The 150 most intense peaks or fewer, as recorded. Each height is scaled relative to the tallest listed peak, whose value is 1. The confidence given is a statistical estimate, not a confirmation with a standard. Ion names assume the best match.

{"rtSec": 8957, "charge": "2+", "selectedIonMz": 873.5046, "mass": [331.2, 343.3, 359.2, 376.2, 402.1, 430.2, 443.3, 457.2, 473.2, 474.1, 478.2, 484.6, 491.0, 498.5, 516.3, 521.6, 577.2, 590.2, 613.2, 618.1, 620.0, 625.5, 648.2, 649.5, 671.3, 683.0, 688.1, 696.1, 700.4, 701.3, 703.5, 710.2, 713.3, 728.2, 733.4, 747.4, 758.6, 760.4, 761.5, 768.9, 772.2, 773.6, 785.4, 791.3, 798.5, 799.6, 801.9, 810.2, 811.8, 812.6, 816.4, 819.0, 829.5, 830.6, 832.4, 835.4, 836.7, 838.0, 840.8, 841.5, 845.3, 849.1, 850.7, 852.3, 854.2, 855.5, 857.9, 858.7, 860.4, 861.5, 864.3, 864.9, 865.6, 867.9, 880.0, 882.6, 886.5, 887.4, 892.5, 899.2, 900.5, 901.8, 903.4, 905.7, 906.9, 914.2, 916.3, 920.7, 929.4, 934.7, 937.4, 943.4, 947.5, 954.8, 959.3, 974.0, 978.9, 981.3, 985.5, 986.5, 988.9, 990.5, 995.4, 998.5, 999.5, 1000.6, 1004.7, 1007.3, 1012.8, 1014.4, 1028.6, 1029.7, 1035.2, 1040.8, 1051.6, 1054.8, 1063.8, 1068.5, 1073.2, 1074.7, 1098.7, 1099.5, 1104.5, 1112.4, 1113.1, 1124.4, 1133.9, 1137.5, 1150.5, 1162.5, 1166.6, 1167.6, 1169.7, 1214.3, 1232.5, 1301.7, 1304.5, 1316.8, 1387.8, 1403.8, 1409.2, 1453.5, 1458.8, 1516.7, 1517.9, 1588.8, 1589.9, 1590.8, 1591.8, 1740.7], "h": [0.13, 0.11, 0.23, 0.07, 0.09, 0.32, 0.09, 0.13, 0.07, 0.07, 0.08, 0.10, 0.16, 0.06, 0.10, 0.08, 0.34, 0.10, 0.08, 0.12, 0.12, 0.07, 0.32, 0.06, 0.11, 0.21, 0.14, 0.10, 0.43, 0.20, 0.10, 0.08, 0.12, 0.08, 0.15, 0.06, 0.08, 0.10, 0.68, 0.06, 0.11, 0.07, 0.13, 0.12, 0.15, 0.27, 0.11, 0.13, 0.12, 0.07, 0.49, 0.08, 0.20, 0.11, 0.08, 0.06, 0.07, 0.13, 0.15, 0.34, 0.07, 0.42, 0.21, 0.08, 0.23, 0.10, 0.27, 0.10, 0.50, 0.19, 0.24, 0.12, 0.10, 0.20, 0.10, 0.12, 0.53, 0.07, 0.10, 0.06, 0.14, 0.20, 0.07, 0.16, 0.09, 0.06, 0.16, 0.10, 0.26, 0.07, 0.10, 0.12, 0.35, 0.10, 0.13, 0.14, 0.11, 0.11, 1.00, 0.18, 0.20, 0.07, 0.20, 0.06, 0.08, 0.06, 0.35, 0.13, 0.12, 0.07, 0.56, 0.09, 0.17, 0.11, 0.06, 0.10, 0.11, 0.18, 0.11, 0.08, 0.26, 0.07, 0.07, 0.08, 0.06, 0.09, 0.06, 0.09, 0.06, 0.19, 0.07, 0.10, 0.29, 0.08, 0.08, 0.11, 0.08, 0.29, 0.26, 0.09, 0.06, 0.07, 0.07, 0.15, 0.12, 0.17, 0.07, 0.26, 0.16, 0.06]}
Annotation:
a1 331.2
b1 359.2
b2 430.2
b3 577.2
b4 648.2
y6 700.4
y6+i 701.3
a5 733.4
b5 761.5
y7 799.6
b6 860.4
b6+i 861.5
y8 886.5
y8+i 887.4
b7-H2O 929.4
b7 947.5
y9 985.5
y9+i 986.5
b8-H2O 1028.6
b8-H2O+i 1029.7
y10 1098.7
y11 1169.7
y12 1316.8
y13 1387.8
b12 1458.8
Call: [+229.1629]-EAFAIVSVPVSEIR, probability 0.50; [+229.1629]-EAFAIVSVPLSEVR, probability 0.45
The evidence is split between these peptides.
Neutral mass: 1744.995 Da

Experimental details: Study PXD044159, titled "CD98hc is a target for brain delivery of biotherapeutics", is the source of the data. The biological material was derived from Homo sapiens. The protease here was trypsin. The peptide ions were fragmented by CID; the mass spectrometer was Orbitrap Fusion. Fragment m/z values are accurate only to about 0.5.